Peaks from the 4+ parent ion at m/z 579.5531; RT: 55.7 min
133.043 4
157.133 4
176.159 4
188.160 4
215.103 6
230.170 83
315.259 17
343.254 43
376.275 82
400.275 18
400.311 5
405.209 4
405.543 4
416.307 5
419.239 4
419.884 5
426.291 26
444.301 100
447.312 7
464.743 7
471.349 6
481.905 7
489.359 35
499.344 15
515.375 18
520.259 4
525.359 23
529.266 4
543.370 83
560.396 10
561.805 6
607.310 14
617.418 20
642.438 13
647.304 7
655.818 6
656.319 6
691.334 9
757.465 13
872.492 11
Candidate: [+229.1629]-ITVVDDADTVELC[+57.0215]GALK[+229.1629], carrying a calcium ion in place of two protons (+37.947 Da) at an undetermined site (high, 90%)
Protein match: Glycerol-3-phosphate dehydrogenase 1-like protein (Gpd1l, Q3ULJ0) | Residues: 190-206 | Observed mass: 2314.183 Da
Matched peaks: y1 376.275; y2 489.359; y3 560.396; y4 617.418; y7^2 529.266; b1 343.254; b2 444.301; b3 543.370; b4 642.438; b5 757.465; b6 872.492; y2-H2O 471.349; y7-H2O^2 520.259; b2-H2O 426.291; b3-H2O 525.359; a1 315.259; a2 416.307; a3 515.375; VD internal 215.103; imm(C(cam)) 133.043; cleaved tag 230.170

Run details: The sample was prepared from Mus musculus. The sample: strain: C57BL/6 background; material: tibialis anterior muscle; health: mixed: healthy and Duchenne muscular dystrophy models; time: 16 weeks of age; multiplexed genotypes: wild type, mdx, mdx52 (3 mice each); fraction: IEF fraction 10. Digestion enzyme: trypsin. The instrument in this experiment was Q Exactive; ions were fragmented by HCD.